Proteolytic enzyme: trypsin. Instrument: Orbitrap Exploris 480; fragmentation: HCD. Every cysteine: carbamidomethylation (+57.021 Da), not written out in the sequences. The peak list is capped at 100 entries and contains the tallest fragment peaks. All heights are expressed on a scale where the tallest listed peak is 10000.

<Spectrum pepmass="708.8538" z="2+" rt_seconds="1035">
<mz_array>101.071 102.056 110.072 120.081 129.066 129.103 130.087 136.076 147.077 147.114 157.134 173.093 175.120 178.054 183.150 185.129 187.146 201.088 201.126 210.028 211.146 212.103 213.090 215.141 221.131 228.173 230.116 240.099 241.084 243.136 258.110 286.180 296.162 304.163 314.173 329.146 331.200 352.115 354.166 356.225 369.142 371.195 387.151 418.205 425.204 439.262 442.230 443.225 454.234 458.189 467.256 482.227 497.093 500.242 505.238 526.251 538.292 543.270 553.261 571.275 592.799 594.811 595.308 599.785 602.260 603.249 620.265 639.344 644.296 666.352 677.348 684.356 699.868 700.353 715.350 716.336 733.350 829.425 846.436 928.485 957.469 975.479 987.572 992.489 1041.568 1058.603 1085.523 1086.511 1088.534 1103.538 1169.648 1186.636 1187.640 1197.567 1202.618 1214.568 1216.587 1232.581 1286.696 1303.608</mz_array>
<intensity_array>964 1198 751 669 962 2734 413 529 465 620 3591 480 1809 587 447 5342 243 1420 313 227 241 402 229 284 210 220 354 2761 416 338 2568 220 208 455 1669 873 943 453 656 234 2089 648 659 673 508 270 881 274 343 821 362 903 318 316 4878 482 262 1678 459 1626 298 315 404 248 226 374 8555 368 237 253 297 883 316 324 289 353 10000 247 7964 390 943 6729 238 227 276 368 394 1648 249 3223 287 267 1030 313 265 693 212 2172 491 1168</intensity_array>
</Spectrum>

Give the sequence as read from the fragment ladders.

The precursor ion at m/z 708.8538 carries charge 2+, so its neutral mass is 1415.693 Da.

y series read C-terminus first; origin at water plus a proton (19.018):
y1 175.120: +156.102 = R
y2 304.163: +129.043 = E
y3 418.205: +114.042 = N
y4 505.238: +87.033 = S
y5 620.265: +115.027 = D
y6 733.350: +113.085 = L/I
y7 846.436: +113.086 = L/I
y8 975.479: +129.043 = E
y9 1103.538: +128.059 = Q
y10 1232.581: +129.043 = E
y11 1303.608: +71.027 = A
Last y ion to whole peptide (MH+): 113.09 = L/I

Beginning at a proton (1.007), read the b ions from the N-terminus:
b2 185.129: +184.122 = a gap consistent with A + L/I
b3 314.173: +129.044 = E
b4 442.230: +128.057 = Q
b5 571.275: +129.045 = E
b6 684.356: +113.081 = L/I

The matched peptide reads LAEQELLDSNER and has a calculated mass of 1415.689 Da. The ladders do not distinguish L from I.

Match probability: 0.99
Ions assigned: y1 at 175.120, y2 at 304.163, y3 at 418.205, y4 at 505.238, y5 at 620.265, y6 at 733.350, y7 at 846.436, y8 at 975.479, y9 at 1103.538, y10 at 1232.581, y11 at 1303.608, b2 at 185.129, b3 at 314.173, b4 at 442.230, b5 at 571.275, b6 at 684.356, y5-18 at 602.260, y8-18 at 957.469, y9-18 at 1085.523, y9-17 at 1086.511, y9-18(2+) at 543.270, y10-18 at 1214.568, b3-18 at 296.162, b4-17 at 425.204, b5-18 at 553.261, b6-18 at 666.352, a2 at 157.134, a3 at 286.180, internal-AE-28 at 173.093, internal-AE at 201.088, internal-EL-28 at 215.141, internal-EQ-28 at 230.116, internal-EQ-18 at 240.099, internal-EL at 243.136, internal-EQ at 258.110, internal-AEQ at 329.146, internal-EQE-18 at 369.142, internal-QEL at 371.195, internal-EQE at 387.151, internal-AEQE at 458.189, immonium Q at 101.071, immonium E at 102.056